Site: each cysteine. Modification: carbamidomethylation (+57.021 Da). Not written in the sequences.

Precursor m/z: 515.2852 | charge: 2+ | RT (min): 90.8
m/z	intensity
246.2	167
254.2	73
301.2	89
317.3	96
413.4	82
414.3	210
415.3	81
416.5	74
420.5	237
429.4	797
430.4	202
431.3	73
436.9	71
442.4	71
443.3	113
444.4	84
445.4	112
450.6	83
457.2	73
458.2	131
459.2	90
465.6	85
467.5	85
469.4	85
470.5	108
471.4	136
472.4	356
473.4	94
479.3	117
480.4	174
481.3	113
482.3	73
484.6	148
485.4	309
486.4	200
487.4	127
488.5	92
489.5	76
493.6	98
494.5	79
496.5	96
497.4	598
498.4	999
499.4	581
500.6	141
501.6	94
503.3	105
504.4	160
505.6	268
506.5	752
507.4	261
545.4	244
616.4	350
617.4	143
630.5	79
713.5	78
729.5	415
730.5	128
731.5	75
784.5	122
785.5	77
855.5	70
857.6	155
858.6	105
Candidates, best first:
  TAQLADLAAR (very high, 99%)
Modifications: none | Calculated mass: 1028.5615 Da | Mass error: -5.4 ppm | Order taken from the database: T1-A2
Fragment annotation: y_2 (246.2), b_3 (301.2), y_3 (317.3), b_4 (414.3), b_4 13C (415.3), y_8^2 (429.4), y_4 (430.4), y_4 13C (431.3), b_5 (485.4), precursor-H2O^2 (506.5), y_5 (545.4), y_6 (616.4), y_6 13C (617.4), b_7 (713.5), y_7 (729.5), y_7 13C (730.5), b_8 (784.5), b_8 13C (785.5), b_9 (855.5), y_8 (857.6), y_8 13C (858.6)

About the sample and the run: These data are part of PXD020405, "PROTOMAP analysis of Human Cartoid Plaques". The biological source of the sample is Homo sapiens. The sample: material: carotid atherosclerotic plaque tissue; clinical group: carotid atherosclerosis; method: SDS-PAGE in-gel tryptic digest, label-free LC-MS/MS; fraction: gel band 4. The peptides come from proteins digested with trypsin. Fragmentation was carried out by CID. The fragment scans are low resolution (about ±0.5 m/z).